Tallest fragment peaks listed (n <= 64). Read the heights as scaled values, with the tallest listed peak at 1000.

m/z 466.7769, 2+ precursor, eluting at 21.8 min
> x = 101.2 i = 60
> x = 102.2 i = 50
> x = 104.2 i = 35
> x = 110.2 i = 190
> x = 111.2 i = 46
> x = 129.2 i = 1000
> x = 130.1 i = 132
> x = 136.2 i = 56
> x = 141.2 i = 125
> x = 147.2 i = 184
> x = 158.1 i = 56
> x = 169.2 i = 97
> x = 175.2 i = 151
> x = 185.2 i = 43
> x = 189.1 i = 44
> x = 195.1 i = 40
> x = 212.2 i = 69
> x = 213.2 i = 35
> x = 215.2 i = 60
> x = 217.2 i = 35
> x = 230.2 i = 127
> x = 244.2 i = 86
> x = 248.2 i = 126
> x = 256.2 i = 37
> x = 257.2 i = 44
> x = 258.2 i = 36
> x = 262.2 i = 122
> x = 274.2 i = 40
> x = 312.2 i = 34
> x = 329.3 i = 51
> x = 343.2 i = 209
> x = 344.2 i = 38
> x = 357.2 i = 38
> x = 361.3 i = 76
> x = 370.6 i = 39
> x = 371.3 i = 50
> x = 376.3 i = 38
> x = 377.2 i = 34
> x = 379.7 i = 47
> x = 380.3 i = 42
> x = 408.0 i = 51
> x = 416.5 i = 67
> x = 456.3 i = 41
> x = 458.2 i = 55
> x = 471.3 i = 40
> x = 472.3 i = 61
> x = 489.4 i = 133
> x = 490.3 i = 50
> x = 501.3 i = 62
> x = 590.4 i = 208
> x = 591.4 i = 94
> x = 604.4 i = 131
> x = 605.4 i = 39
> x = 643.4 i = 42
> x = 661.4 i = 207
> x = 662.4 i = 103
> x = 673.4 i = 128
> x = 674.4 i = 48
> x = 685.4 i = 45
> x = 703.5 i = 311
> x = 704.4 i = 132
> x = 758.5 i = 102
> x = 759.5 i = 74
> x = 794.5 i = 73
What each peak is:
  147.2 y1
  248.2 y2
  361.3 y3
  489.4 y4
  604.4 y5
  703.5 y6
  230.2 b2
  329.3 b3
  129.2 y1-H2O
  471.3 y4-H2O
  472.3 y4-NH3
  212.2 b2-H2O
  312.2 b3-NH3
  758.5 a7
  490.3 y4 iso1
  605.4 y5 iso1
  704.4 y6 iso1
Proposed peptides:
#1 TKVDQLTK, 0.99
Chemical formula: C40H73N11O14; Calculated mass: 931.5338 Da; Precursor error: +5.8 ppm; Share of listed intensity explained: 44%; Bonds covered: 6 of 7; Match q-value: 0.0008; Protein: Reticulon-like protein (Tb06.4F7.620, Q585Y2); Protein positions: 176-183; Taxon: Trypanosoma brucei; Neutral mass: 931.539 Da

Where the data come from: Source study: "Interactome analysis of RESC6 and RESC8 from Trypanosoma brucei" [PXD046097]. Taxon: Trypanosoma brucei. The study asks how the organizer protein RESC14 shapes protein interactions within the RNA editing substrate binding complex in Trypanosoma brucei mitochondria. RESC6 and RESC8 were TurboID-tagged in a RESC14 RNAi background, biotinylated mitochondrial proteins were pulled down with streptavidin, and the parental 29-13 cells served as the negative control. Biotin labelling (100 µM, 20 min), mitochondrial isolation, streptavidin bead pulldown, SDS-aided on-bead precipitation and trypsin digestion; nano-LC on a 65 cm CSH C18 column, Orbitrap Fusion Lumos, DDA with HCD and ion trap MS2. Recorded for this sample: strain: procyclic form 29-13; material: mitochondrial extract; extract: streptavidin pulldown of biotinylated proteins; genotype: RESC8-TurboID, RESC14 RNAi. Enzymatic digestion was performed using trypsin. Measured on Orbitrap Fusion Lumos (HCD). Fragment m/z values are accurate only to about 0.5.